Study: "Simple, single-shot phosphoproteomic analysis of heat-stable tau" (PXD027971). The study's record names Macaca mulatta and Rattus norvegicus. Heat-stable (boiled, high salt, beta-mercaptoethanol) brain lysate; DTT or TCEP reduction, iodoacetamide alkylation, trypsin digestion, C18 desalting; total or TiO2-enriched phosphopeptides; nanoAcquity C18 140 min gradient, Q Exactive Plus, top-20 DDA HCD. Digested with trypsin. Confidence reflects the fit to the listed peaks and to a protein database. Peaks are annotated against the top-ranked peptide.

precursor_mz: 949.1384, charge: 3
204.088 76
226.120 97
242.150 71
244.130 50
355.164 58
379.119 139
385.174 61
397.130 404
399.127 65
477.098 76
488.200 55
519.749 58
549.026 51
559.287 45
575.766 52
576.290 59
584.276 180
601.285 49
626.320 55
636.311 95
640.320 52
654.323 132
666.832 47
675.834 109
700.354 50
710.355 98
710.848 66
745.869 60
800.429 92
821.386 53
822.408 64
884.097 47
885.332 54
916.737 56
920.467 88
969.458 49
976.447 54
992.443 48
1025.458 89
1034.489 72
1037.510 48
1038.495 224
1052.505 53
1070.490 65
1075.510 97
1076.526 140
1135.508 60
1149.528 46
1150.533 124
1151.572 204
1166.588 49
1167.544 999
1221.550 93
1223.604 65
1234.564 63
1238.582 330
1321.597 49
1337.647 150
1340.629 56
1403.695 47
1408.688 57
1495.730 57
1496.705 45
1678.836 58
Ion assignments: 1070.490: y(9)+ | 1167.544: y(10)+ +P | 584.276: y(10)++ | 1238.582: y(11)+ +A | 1337.647: y(12)+ +V | 1408.688: y(13)+ +A | 1495.730: y(14)+ +S | 654.323: b(6)+ | 822.408: b(8)+ +PA | 1038.495: b(10)+ +SE | 519.749: b(10)++ | 1151.572: b(11)+ +I | 576.290: b(11)++ | 640.320: b(12)++ +Q | 675.834: b(13)++ +A | 1678.836: b(17)+ | 1149.528: y(10)-H2O+ | 575.766: y(10)-NH3++ | 1221.550: y(11)-NH3+ | 636.311: b(6)-H2O+ | 666.832: b(13)-H2O++ | 710.355: b(14)-H2O++ | 710.848: b(14)-NH3++ | 745.869: b(15)-H2O++ | 226.120: int(PQ) | 242.150: int(IQ) | 385.174: int(PASE) | 626.320: int(PASEIQ)
Interpretation: SQTHSLPASEIQASAVAPPRPQTQDND - 0.90
Modified residues: none
Formula: C118H189N37O45
Theoretical neutral mass: 2844.3638 Da
Backbone bonds with an ion: 11 of 26
From protein: Neurosecretory protein VGF (Vgf, P20156)
Protein positions: 123-149